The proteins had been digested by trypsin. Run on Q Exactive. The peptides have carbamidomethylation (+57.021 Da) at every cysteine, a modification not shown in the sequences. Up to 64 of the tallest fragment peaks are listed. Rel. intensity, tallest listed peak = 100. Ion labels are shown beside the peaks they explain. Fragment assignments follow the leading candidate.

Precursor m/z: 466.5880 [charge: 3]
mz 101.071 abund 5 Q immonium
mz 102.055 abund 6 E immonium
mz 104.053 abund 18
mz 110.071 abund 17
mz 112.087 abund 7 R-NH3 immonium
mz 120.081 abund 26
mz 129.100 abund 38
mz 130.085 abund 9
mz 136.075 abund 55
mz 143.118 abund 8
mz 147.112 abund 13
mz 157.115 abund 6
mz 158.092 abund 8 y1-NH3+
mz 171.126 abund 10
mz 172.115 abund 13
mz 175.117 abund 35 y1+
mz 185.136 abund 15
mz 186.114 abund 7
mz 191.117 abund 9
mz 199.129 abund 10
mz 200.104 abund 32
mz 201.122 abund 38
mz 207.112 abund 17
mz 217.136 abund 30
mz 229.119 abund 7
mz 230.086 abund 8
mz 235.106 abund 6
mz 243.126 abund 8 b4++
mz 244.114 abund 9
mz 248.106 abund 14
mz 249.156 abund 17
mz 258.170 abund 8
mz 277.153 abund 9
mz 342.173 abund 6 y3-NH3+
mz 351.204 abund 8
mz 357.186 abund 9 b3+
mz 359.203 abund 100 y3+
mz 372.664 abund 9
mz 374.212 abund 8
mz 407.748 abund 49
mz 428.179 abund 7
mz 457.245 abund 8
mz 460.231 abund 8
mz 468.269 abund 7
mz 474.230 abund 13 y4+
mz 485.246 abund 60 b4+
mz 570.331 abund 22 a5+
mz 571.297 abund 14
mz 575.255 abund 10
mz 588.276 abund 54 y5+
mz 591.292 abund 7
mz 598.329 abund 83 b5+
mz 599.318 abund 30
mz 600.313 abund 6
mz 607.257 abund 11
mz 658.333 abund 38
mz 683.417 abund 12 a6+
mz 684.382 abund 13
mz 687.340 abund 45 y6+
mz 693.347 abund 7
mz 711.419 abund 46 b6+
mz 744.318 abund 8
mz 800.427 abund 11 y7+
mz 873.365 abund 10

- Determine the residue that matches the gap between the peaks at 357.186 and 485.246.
  Peak-to-peak difference 128.060; matches glutamine (Q), residue mass 128.059.

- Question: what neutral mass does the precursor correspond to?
  1396.742 Da. Working: subtract the proton mass 1.00728 from the m/z, then multiply by 3.

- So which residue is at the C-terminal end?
  Arginine, R.

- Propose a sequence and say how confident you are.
    RAEQLLVNDPSR	99%

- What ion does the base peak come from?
  m/z 359.203: y3+, the last 3 residues (PSR), charge 1+.

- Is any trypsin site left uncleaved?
  1 left uncut: after R1.

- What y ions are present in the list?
  y1, y3, y4, y5, y6 and y7.

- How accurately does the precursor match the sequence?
  Using the theoretical m/z of 466.5880, one obtains an error of -0.1 ppm.